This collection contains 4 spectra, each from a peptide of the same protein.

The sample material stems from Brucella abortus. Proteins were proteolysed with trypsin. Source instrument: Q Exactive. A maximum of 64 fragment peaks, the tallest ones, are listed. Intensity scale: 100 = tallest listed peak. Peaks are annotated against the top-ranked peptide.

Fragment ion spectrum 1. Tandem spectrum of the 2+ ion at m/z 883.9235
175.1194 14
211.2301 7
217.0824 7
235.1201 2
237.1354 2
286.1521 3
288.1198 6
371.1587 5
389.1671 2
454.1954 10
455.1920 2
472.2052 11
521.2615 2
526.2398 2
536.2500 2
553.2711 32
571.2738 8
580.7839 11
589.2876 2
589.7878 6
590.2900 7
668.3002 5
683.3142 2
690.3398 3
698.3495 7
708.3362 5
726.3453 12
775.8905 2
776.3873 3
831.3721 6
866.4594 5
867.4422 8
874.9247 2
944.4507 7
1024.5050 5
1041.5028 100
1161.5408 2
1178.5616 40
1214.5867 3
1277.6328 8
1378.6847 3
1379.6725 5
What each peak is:
mz,ion
175.1194,y1
553.2711,y4
668.3002,y5
831.3721,y6
944.4507,y7
1041.5028,y8
521.2615,y8^2+
1178.5616,y9
589.7878,y9^2+
1277.6328,y10
1378.6847,y11
775.8905,y13^2+
217.0824,b2
288.1198,b3
389.1671,b4
589.2876,b6
726.3453,b7
1214.5867,b11
536.2500,y4-NH3
1161.5408,y9-NH3
580.7839,y9-H2O^2+
371.1587,b4-H2O
472.2052,b5-H2O
571.2738,b6-H2O
708.3362,b7-H2O
698.3495,a7
874.9247,p-H2O^2+
235.1201,internal HP
237.1354,internal VH
590.2900,y9^2+ M+1
776.3873,y13^2+ M+1
Top hit: TDATTVHPLYDTYNR (0.99)

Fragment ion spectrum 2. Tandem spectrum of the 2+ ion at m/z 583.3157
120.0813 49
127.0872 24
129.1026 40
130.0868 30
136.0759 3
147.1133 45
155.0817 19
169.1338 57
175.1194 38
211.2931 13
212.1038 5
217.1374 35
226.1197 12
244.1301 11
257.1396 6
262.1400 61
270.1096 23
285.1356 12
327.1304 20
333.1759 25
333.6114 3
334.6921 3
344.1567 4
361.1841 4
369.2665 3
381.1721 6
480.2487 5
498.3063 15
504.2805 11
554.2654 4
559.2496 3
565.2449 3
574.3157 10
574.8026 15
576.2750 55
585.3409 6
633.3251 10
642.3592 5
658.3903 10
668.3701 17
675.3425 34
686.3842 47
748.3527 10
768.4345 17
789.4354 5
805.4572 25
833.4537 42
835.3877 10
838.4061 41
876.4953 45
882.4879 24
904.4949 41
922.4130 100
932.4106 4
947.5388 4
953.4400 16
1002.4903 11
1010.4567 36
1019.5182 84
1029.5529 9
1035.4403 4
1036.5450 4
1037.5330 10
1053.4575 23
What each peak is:
mz,ion
147.1133,y1
262.1400,y2
333.1759,y3
480.2487,y4
369.2665,b3
498.3063,b4
585.3409,b5
686.3842,b6
833.4537,b7
904.4949,b8
1019.5182,b9
129.1026,y1-H2O
130.0868,y1-NH3
244.1301,y2-H2O
668.3701,b6-H2O
334.6921,b6-H2O^2+
1002.4903,b9-NH3
658.3903,a6
805.4572,a7
876.4953,a8
574.3157,p-H2O^2+
574.8026,p-NH3^2+
120.0813,imm. F
Top hit: RLVESTFADK (0.99)
Probable second peptide in the scan: GPGDYVSQADR, 2+, precursor 582.77. Ions: b2 155.0817, y1 175.1194, b3 212.1038, b4 327.1304, y3 361.1841, y5 576.2750, y6 675.3425, y7 838.4061, y8 953.4400, y9 1010.4567

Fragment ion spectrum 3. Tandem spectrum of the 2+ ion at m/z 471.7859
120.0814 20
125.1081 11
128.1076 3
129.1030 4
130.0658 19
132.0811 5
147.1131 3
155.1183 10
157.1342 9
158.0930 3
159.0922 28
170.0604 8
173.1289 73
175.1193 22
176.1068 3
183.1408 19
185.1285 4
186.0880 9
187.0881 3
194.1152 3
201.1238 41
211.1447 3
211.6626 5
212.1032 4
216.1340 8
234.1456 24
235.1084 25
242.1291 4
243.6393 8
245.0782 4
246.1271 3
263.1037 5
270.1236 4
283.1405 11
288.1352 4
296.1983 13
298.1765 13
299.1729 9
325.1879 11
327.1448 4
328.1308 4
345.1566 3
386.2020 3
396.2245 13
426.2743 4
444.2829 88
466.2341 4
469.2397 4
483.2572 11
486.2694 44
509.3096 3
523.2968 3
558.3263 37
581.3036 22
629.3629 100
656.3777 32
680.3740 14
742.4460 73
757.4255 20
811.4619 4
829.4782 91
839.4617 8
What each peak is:
mz,ion
147.1131,y1
234.1456,y2
444.2829,y4
558.3263,y5
629.3629,y6
742.4460,y7
829.4782,y8
201.1238,b2
129.1030,y1-H2O
216.1340,y2-H2O
426.2743,y4-H2O
811.4619,y8-H2O
296.1983,b3-H2O
173.1289,a2
157.1342,internal IA-CO
158.0930,internal AN-CO
185.1285,internal IA
186.0880,internal AN
211.1447,internal PI
212.1032,internal NP
283.1405,internal ANP
298.1765,internal PIS
299.1729,internal IAN
325.1879,internal NPI
386.2020,internal SIAN
396.2245,internal IANP
Top hit: LSIANPISK (0.99)
Probable second peptide in the scan: WTGIPVDR, 2+, precursor 472.25. Ions: y1 175.1193, b2 288.1352, b3 345.1566, y4 486.2694, y6 656.3777, y7 757.4255

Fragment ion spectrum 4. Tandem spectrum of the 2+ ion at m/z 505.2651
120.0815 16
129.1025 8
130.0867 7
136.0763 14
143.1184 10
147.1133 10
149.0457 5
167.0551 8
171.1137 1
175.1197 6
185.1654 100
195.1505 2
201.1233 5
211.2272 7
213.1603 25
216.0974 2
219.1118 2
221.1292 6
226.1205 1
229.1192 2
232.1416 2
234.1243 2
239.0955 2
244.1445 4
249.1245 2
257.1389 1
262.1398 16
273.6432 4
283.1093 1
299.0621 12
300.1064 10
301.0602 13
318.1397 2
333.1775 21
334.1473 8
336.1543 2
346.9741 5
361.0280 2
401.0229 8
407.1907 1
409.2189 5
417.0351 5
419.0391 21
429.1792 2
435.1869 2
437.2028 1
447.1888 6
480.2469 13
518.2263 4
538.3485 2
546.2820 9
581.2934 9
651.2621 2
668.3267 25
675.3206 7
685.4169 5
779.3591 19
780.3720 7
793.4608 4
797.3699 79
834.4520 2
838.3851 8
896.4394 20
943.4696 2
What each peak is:
mz,ion
147.1133,y1
262.1398,y2
333.1775,y3
480.2469,y4
581.2934,y5
668.3267,y6
797.3699,y7
896.4394,y8
213.1603,b2
129.1025,y1-H2O
130.0867,y1-NH3
779.3591,y7-H2O
195.1505,b2-H2O
185.1654,a2
201.1233,internal VE-CO
219.1118,internal FA
221.1292,internal TF-CO
229.1192,internal VE
249.1245,internal TF
336.1543,internal STF
407.1907,internal STFA
435.1869,internal TFAD
120.0815,imm. F
Top hit: LVESTFADK (0.99)
Probable second peptide in the scan: GLYEHFSR, 2+, precursor 504.75. Ions: b2 171.1137, y1 175.1197, y3 409.2189, y4 546.2820, y5 675.3206, y6 838.3851

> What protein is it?
Acetylornithine aminotransferase (argD, Q57F57).

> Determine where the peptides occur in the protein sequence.
TDATTVHPLYDTYNR (2-16), RLVESTFADK (85-94), LVESTFADK (86-94), LSIANPISK (393-401).

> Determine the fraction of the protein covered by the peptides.
34 of 403 residues, which is 8%.